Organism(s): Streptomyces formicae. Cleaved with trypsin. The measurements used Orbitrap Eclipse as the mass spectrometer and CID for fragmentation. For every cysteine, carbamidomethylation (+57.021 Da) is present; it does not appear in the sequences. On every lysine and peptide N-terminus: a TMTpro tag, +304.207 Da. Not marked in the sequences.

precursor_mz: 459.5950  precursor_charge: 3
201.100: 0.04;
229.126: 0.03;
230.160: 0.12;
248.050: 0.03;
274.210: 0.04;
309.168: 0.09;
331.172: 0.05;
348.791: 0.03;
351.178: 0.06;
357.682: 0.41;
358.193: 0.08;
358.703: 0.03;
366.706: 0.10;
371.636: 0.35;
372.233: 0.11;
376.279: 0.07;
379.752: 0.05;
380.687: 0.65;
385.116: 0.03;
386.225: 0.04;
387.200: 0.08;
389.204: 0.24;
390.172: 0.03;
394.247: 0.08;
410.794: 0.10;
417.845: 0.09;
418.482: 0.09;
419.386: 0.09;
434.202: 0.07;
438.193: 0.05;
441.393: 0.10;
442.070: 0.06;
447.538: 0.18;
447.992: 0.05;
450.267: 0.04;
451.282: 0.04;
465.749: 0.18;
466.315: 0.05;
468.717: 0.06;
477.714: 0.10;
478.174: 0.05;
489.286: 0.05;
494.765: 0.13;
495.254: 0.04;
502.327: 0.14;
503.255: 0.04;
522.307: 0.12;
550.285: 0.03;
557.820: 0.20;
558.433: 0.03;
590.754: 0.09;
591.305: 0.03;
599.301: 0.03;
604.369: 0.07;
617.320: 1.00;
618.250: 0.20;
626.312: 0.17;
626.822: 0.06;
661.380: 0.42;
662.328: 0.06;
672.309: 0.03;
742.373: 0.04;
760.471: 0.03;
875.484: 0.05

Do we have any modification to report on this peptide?
Modifications to report: none.

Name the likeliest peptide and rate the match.
1. ALDGVDLDVR | 98%

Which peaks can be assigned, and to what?
389.204,y3
617.320,y5
309.168,y5²⁺
358.703,y6²⁺
387.200,y7²⁺
604.369,b3
661.380,b4
760.471,b5
875.484,b6
599.301,y5-H2O

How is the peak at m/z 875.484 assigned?
The ion at m/z 875.484 is b6, corresponding to the first 6 residues (ALDGVD), charge 1+.

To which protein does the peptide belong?
ABC-type xenobiotic transporter (KY5_2255, A0A291Q705), residues 37 to 46 (not unique: other genes encoding it, 1).